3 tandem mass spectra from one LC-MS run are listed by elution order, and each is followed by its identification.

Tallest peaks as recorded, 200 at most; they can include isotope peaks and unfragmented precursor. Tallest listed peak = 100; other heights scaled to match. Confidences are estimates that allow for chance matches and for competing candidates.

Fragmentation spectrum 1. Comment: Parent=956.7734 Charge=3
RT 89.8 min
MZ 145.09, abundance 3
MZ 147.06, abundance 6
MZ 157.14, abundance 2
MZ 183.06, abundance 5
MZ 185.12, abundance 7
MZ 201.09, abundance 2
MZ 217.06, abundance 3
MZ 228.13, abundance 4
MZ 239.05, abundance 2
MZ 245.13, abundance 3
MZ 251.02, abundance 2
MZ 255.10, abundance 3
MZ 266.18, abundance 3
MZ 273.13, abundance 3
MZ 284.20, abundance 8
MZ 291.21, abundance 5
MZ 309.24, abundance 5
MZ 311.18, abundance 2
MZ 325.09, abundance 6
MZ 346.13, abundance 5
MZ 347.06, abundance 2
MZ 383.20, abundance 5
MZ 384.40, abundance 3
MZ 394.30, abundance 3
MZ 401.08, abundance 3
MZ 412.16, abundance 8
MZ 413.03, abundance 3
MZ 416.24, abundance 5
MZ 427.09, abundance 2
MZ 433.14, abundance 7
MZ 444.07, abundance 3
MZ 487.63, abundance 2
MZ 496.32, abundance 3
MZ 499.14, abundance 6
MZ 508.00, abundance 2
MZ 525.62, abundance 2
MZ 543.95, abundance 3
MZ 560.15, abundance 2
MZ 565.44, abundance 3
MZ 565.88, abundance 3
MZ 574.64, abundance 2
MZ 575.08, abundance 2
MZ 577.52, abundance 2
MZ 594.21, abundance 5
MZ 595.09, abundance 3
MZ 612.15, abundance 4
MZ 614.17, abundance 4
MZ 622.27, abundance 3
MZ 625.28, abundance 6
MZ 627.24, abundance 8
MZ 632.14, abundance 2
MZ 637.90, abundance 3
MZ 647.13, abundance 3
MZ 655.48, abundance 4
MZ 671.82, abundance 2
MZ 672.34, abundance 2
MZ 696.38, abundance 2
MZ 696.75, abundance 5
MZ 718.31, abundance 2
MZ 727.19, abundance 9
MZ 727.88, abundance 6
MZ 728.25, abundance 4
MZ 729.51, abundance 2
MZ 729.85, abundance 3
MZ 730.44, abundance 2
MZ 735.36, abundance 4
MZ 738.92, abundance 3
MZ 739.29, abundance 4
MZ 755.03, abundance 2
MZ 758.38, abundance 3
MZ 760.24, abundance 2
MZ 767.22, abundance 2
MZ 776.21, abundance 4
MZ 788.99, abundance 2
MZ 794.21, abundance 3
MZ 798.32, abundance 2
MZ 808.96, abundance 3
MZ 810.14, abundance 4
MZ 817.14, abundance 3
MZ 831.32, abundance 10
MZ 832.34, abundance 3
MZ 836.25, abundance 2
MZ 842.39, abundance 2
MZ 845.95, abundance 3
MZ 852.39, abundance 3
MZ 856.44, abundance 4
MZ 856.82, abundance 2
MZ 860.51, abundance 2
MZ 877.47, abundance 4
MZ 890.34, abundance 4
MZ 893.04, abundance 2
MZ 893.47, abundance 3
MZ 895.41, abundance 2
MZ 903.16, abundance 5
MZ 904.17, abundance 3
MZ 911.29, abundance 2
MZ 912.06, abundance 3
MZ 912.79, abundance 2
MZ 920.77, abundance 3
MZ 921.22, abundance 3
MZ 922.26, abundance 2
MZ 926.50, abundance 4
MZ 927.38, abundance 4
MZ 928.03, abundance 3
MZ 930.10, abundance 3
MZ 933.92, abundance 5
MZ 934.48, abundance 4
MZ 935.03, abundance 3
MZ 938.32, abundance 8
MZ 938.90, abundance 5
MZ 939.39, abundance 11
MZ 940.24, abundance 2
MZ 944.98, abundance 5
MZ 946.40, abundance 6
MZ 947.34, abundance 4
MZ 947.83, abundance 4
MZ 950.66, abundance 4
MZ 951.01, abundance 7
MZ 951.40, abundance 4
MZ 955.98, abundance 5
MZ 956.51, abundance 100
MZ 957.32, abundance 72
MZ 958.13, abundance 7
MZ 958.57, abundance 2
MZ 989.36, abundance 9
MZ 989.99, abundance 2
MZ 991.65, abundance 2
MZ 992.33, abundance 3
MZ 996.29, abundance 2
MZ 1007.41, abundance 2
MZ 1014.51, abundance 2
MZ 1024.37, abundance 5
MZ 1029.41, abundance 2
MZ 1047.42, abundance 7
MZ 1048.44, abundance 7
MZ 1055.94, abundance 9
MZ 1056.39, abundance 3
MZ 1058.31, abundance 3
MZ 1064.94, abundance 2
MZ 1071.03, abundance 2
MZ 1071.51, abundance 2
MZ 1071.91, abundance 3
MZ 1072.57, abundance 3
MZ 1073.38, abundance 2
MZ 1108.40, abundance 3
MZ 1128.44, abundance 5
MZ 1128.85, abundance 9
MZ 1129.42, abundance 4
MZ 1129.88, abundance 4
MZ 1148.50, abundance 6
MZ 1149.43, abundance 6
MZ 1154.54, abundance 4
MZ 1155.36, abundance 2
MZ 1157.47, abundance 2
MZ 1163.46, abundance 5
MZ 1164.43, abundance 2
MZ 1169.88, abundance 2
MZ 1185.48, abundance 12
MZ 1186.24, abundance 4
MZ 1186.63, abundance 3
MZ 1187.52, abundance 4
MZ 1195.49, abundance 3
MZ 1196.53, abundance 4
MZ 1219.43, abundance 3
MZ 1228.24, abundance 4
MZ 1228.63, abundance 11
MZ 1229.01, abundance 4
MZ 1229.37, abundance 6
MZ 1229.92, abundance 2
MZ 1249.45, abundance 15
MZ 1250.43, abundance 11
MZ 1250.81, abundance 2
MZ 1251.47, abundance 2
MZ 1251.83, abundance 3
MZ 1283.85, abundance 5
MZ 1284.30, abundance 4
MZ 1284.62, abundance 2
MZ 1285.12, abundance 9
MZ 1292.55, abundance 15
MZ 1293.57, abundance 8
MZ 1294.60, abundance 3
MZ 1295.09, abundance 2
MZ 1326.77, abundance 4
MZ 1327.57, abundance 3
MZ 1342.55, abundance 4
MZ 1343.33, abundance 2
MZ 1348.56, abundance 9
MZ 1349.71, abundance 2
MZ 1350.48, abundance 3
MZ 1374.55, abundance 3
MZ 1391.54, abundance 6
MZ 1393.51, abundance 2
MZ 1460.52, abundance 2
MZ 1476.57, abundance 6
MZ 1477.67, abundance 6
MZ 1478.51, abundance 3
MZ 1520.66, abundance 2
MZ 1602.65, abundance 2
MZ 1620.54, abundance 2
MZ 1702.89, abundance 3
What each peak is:
147.06 y1
185.12 b2
284.20 b3
346.13 y3
412.16 b4
433.14 y4
499.14 b5
625.28 y12^2
627.24 y6
696.75 b13^2
727.19 b7
738.92 y14^2
831.32 y8
832.34 y8 M+1
860.51 b16^2
890.34 b8
939.39 y18^2
946.40 y9
947.34 y9 M+1
989.36 y19^2
1029.41 y10-18
1047.42 y10
1048.44 b10
1071.03 y20^2
1128.85 y21^2
1148.50 y11
1163.46 b11
1164.43 b11 M+1
1185.48 y22^2
1228.63 y23^2
1249.45 y12
1250.43 y12 M+1
1292.55 b12 or y24^2
1348.56 y13
1349.71 y13 M+1
1391.54 b13
1476.57 y14
1477.67 y14 M+1
ID: SPVQSIDYTGDEVQVTTTDGM[Oxidation]GHSAQK via the M+1 peak, 0.99
Matched intensity: 27%; Protein's organism: Mus musculus; Residues the ladder does not order: S1-P2, E12-V13, G20-M21, G22-H23, A25-Q26

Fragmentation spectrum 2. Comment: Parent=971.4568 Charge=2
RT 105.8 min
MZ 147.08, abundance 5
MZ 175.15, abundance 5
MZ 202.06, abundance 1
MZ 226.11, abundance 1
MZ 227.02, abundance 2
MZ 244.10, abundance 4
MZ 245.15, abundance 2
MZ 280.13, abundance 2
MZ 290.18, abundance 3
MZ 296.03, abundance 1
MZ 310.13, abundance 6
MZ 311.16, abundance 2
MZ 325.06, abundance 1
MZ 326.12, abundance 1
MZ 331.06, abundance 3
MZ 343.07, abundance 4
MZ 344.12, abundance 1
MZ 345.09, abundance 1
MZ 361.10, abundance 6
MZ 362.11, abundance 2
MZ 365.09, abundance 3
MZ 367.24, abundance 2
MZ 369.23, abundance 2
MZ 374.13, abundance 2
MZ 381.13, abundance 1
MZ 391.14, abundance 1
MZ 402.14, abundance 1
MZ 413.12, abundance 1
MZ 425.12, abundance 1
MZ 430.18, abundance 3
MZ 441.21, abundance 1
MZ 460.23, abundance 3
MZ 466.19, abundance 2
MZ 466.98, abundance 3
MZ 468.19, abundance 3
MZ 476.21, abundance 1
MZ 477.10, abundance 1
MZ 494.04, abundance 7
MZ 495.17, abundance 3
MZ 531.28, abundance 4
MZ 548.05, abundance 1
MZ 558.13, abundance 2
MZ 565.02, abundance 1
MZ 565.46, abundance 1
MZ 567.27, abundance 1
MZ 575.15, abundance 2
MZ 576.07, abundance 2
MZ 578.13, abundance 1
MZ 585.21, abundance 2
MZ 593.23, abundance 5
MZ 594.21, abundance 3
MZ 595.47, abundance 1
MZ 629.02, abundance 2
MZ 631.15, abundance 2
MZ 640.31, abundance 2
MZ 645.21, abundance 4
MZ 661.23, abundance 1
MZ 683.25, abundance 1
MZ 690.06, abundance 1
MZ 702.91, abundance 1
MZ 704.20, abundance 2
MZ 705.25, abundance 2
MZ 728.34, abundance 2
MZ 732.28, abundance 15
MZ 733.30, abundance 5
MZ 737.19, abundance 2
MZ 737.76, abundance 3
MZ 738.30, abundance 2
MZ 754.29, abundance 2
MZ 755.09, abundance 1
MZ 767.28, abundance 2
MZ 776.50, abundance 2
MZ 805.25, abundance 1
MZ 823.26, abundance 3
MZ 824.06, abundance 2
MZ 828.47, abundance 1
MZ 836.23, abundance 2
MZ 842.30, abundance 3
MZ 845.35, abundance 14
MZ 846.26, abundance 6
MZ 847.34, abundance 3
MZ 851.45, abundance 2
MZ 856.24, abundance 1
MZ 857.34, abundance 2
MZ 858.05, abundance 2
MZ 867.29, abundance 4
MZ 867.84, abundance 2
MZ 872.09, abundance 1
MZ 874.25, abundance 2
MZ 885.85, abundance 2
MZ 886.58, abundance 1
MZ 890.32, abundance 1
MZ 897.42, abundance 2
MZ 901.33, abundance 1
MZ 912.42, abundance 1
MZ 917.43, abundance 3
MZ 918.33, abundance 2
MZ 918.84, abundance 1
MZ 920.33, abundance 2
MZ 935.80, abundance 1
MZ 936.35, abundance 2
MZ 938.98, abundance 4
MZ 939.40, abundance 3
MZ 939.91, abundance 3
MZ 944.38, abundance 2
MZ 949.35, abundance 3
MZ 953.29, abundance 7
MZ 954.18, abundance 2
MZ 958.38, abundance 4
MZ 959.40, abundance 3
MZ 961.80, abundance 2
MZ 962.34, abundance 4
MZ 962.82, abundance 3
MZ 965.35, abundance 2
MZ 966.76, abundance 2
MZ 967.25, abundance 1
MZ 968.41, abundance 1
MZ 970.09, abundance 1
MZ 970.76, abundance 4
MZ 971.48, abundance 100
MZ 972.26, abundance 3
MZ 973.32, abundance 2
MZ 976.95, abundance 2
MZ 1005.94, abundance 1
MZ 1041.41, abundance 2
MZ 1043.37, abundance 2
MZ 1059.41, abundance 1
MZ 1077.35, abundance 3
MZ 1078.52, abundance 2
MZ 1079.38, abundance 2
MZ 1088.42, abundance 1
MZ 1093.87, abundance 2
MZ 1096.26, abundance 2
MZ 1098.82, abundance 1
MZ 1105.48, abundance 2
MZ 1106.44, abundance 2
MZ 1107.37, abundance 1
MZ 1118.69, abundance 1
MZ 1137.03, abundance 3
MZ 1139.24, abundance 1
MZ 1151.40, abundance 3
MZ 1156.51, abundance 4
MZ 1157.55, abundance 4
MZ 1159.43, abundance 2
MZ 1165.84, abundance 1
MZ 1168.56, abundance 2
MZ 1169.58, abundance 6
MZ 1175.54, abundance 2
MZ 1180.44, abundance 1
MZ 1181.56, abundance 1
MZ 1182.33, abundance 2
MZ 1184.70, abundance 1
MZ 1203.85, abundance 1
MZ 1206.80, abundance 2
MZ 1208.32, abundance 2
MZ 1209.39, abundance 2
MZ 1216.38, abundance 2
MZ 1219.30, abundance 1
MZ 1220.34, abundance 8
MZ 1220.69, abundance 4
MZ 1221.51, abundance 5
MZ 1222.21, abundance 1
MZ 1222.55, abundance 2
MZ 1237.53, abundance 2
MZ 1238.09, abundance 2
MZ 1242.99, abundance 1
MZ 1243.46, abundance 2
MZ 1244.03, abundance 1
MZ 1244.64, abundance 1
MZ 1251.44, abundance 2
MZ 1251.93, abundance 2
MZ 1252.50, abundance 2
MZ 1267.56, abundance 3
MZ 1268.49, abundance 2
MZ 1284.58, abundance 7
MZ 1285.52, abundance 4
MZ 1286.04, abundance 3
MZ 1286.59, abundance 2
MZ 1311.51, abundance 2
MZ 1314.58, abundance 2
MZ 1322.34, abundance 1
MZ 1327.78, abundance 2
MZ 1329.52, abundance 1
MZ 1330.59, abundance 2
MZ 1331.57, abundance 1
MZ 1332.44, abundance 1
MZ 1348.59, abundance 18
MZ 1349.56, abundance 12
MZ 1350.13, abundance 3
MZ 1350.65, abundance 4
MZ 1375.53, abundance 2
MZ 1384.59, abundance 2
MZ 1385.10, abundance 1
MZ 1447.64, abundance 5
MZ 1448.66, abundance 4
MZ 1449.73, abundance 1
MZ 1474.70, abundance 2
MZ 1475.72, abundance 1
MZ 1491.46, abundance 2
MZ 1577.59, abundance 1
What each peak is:
175.15 y1
290.18 y2
343.07 y3-18
361.10 y3
365.09 b3
460.23 y4
476.21 b4-18
477.10 b4-17
494.04 b4
495.17 b4 M+1
531.28 y5
575.15 b5-18
576.07 b5-17
593.23 b5
645.21 y6
704.20 b6-17
732.28 y7
733.30 y7 M+1
836.23 b7
845.35 y8
846.26 y8 M+1
958.38 y9
959.40 y9 M+1
961.80 precursor-18^2
1079.38 b9-17
1088.42 y10-17
1105.48 y10
1209.39 b10
1220.34 y11
1330.59 y12-18
1348.59 y12
1349.56 y12 M+1
1447.64 y13
1448.66 y13 M+1
ID: YSNEVQDM[Oxidation]ILSNAVADR via the M+1 peak, 0.99
Matched intensity: 27%; Protein's organism: Mus musculus; Residues the ladder does not order: Y1-N3

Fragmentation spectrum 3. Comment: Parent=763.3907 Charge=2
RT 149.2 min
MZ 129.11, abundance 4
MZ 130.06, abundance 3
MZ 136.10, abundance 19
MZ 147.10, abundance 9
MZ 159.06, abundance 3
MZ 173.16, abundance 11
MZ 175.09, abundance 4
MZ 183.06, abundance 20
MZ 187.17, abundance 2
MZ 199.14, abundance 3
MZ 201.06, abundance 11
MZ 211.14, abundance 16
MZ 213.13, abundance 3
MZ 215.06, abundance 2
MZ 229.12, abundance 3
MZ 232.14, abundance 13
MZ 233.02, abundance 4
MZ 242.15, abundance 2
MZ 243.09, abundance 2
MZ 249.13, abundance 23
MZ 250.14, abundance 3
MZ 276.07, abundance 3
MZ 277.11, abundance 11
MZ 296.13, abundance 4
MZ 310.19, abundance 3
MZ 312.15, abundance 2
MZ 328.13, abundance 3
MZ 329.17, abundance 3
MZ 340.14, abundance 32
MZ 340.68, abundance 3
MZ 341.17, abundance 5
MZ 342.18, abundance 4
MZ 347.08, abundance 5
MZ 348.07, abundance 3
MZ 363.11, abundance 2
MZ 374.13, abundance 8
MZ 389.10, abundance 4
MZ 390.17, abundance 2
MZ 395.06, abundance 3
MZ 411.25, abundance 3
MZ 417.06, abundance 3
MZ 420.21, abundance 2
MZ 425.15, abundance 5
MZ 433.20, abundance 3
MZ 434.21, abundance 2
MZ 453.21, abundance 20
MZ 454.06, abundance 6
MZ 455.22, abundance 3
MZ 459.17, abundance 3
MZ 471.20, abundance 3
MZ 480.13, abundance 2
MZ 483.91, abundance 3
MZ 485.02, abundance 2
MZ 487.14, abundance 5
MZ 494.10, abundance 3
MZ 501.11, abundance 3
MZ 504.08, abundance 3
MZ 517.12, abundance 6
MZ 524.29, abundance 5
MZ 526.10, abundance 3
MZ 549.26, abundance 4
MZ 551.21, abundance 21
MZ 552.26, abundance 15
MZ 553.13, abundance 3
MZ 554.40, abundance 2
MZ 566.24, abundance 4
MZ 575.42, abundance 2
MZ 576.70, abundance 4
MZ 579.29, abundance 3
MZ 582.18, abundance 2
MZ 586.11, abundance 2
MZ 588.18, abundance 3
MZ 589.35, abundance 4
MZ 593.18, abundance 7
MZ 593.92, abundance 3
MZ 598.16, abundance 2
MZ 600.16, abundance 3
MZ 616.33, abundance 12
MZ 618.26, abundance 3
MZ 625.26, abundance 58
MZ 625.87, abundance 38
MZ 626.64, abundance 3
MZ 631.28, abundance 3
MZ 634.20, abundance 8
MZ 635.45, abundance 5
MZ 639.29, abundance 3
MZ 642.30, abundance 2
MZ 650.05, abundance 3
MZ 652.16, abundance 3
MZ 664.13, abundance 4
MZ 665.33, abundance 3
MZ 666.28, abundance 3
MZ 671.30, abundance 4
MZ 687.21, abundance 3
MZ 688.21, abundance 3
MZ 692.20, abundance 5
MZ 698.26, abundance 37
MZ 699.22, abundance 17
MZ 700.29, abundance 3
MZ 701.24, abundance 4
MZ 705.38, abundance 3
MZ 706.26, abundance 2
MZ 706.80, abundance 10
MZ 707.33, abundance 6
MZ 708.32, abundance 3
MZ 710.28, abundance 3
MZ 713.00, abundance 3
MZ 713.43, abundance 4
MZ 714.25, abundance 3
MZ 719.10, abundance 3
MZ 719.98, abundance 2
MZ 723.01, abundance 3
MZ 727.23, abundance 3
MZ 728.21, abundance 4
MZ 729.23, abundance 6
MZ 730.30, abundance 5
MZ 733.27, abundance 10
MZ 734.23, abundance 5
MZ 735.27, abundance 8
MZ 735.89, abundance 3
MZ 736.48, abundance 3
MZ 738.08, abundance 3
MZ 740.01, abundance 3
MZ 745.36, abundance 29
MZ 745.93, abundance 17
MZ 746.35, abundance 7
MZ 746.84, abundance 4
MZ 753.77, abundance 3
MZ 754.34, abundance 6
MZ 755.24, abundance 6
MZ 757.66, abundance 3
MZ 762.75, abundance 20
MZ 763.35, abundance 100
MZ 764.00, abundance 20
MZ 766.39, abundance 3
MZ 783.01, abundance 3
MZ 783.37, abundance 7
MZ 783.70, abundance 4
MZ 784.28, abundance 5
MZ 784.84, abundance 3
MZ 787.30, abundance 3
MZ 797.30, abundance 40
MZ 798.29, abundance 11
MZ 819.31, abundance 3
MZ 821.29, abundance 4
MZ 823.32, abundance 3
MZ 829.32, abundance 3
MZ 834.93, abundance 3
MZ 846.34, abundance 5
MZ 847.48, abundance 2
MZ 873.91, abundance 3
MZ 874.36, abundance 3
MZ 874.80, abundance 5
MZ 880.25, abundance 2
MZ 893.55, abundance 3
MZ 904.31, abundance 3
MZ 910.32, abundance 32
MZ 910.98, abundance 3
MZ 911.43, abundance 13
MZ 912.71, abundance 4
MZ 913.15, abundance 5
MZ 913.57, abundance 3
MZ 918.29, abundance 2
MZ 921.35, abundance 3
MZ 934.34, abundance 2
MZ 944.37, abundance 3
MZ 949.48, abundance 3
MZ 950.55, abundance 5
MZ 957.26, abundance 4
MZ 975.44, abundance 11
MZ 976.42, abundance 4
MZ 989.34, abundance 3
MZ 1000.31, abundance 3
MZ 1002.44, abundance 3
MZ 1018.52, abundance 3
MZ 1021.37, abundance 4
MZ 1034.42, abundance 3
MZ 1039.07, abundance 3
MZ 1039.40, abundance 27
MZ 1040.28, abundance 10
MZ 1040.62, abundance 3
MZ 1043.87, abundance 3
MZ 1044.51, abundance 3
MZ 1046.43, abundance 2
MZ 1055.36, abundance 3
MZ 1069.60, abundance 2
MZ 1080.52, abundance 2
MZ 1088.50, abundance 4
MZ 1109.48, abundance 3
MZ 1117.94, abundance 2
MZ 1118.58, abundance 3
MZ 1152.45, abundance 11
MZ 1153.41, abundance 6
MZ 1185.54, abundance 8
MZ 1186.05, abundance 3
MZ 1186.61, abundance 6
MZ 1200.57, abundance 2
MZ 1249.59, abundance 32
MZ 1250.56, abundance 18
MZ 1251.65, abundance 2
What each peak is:
136.10 imm(Y)
175.09 y1
215.06 y2-17
232.14 y2
249.13 a2
277.11 b2
329.17 y3-18
347.08 y3
374.13 b3
494.10 y4
551.21 y5
616.33 b5
625.26 y11^2
698.26 y6
699.22 y6 M+1
706.80 y12^2
754.34 precursor-18^2
797.30 y7
798.29 y7 M+1
910.32 y8
975.44 b8
976.42 b8 M+1
1039.40 y9
1040.28 y9 M+1
1152.45 y10
1153.41 y10 M+1
1249.59 y11
1250.56 y11 M+1
ID: LYPLEIVFGM[Oxidation]N[Deamidated]GR, 0.98
Matched intensity: 33%; Protein's organism: Mus musculus; Residues the ladder does not order: none

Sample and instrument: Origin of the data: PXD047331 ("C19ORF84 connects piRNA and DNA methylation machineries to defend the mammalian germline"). Origin (species): Mus musculus. Digestion was done with trypsin. Instrument: Orbitrap Fusion Lumos, HCD. The fragment scans are low resolution (about ±0.5 m/z).